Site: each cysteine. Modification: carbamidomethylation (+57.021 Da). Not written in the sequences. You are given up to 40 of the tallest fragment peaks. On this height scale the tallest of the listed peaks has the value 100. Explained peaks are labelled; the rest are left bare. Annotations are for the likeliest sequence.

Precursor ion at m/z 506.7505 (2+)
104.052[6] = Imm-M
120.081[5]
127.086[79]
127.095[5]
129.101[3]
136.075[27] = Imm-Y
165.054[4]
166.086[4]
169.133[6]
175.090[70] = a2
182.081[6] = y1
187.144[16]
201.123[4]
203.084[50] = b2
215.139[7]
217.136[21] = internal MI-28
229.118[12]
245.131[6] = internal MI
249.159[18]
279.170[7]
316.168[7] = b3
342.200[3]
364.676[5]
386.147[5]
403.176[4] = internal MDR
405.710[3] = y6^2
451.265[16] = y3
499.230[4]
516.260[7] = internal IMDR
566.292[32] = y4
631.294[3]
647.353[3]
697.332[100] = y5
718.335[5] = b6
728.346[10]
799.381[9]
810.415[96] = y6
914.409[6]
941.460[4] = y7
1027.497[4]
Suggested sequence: AMIMDRLY
Assignment confidence: very high
PTMs: none | Monoisotopic mass: 1011.4882 Da | Mass error: -1.7 ppm | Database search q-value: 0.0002 | Precursor neutral mass: 1011.486 Da

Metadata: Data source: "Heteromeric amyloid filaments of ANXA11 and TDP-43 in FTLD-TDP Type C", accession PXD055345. The sample derives from Homo sapiens. Proteins were proteolysed with chymotrypsin. Mass spectrometer: Q Exactive Plus. Fragmentation method: HCD.